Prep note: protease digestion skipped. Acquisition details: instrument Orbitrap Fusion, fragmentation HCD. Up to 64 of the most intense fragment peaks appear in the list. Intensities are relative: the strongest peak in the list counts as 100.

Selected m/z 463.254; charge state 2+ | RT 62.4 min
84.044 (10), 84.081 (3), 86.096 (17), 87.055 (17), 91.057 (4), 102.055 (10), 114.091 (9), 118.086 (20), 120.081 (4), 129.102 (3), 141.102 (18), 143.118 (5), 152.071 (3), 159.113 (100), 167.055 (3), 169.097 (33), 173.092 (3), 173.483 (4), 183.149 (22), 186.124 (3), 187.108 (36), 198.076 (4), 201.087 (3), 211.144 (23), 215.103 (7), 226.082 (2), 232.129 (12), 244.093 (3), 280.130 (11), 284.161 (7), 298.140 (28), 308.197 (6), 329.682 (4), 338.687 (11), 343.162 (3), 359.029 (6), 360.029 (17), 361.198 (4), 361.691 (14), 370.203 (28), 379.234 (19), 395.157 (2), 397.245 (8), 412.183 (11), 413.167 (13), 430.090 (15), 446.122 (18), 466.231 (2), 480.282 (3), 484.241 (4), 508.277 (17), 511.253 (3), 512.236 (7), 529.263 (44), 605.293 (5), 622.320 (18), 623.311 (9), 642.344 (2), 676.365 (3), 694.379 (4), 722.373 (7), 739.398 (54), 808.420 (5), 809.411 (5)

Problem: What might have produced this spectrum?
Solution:
- SVPLPAENV | secure, 99%

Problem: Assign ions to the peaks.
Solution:
- immonium E-H2O, 84.04
- immonium L/I, 86.10
- immonium N, 87.06
- immonium E, 102.06
- y1, 118.09
- a2, 159.11
- b2-H2O, 169.10
- int. AE-CO, 173.09
- int. PL-CO, 183.15
- b2, 187.11
- int. AE, 201.09
- int. PL, 211.14
- y2-NH3, 215.10
- int. EN-H2O, 226.08
- y2, 232.13
- int. EN, 244.09
- int. PAE-H2O, 280.13
- b3, 284.16
- int. PAE, 298.14
- int. PLP, 308.20
- y3-H2O, 343.16
- b4-H2O, 379.23
- b4, 397.25
- int. PAEN, 412.18
- int. PLPAE, 508.28
- y5-H2O, 511.25
- y5-NH3, 512.24
- y5, 529.26
- int. PLPAEN, 622.32
- y6, 642.34
- b7-H2O, 676.37
- b7, 694.38
- y7-NH3, 722.37
- y7, 739.40
- b8, 808.42

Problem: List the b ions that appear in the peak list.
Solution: b2, b3, b4, b7 and b8.

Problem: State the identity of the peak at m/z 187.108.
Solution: m/z 187.108 is identified as b2, representing the first 2 residues (SV), charge 1+.

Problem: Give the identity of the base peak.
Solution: m/z 159.113 is assigned as a2, that is, the first 2 residues (SV), charge 1+, minus CO.